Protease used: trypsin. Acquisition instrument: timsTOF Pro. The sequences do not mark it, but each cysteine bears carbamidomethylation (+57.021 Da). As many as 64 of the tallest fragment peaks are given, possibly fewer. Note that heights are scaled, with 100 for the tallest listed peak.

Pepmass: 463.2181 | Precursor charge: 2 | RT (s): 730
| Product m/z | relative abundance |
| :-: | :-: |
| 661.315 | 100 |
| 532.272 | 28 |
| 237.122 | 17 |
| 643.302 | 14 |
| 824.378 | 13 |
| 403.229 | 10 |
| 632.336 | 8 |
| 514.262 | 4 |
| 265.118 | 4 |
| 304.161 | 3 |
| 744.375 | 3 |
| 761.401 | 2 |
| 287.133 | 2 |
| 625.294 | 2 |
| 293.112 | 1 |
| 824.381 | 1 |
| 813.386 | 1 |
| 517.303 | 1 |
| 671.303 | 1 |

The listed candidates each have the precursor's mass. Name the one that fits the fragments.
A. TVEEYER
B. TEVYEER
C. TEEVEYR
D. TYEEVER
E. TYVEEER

Candidate D.

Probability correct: 0.99
Fragment assignments: 304.161: y2 | 403.229: y3 | 532.272: y4 | 661.315: y5 | 824.378: y6 | 265.118: b2 | 287.133: y2-NH3 | 514.262: y4-H2O | 643.302: y5-H2O | 237.122: a2 | 293.112: int. YE